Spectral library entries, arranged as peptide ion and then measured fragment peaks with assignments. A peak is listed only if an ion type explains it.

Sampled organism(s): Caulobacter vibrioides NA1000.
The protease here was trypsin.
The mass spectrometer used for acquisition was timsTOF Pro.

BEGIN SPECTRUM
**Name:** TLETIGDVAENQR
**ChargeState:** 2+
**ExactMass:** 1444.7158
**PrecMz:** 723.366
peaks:
316.186=8.5 = a3+
326.170=13.9 = b3-H2O+
344.178=19.5 = b3+
417.221=15.5 = y3+
427.220=22.2 = b4-H2O+
445.229=16.5 = b4+
501.255=4.5 = y9++
530.315=12.4 = a5+
540.302=23.9 = b5-H2O+
546.264=19.3 = y4+
558.312=3.2 = b5+
615.328=11.1 = b6+
616.302=7.1 = y11++
617.298=54.5 = y5+
712.350=5.7 = b7-H2O+
714.361=12.9 = precursor-H2O++
716.369=24.1 = y6+
730.363=9.0 = b7+
811.419=3.2 = b8-H2O+
829.425=3.5 = b8+
831.394=20.6 = y7+
888.415=100.0 = y8+
984.476=2.8 = y9-NH3+
1001.507=26.8 = y9+
1102.549=16.3 = y10+
1231.592=8.1 = y11+
END SPECTRUM
Match probability: 99%

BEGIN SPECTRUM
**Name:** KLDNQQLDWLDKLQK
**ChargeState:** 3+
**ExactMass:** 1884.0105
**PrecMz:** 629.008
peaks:
225.160=2.4 = b2-NH3+
244.126=3.3 = internal DK
275.169=2.0 = y2+
340.188=2.1 = b3-NH3+
357.215=8.4 = b3+
364.195=3.5 = b6++
388.255=3.0 = y3+
454.227=3.3 = b4-NH3+
457.267=2.5 = y7-NH3++
465.771=9.0 = y7++
466.273=9.7 = y7++ iso1
470.297=2.3 = internal LDKL
471.252=3.4 = b4+
516.351=5.7 = y4+
523.283=7.4 = y8++
571.285=2.0 = b9++
579.825=2.4 = y9++
582.291=4.8 = b5-NH3+
599.312=11.6 = b5+
613.361=2.8 = y5-H2O+
614.342=4.3 = y5-NH3+
631.376=15.3 = y5+
710.343=3.8 = b6-NH3+
727.369=13.0 = b6+
744.459=23.7 = y6+
796.926=3.0 = b13-H2O++
805.923=3.5 = b13++
930.538=11.5 = y7+
937.470=7.9 = b8-H2O+
955.481=24.8 = b8+
1045.569=14.0 = y8+
1124.536=3.7 = b9-NH3+
1141.557=2.7 = b9+
1158.658=3.7 = y9+
1254.646=2.1 = b10+
1528.808=5.5 = y12+
1643.853=16.2 = y13+
1738.905=8.5 = b14+
1756.911=14.6 = y14+
1885.021=100.0 = precursor+
END SPECTRUM
Match probability: 99%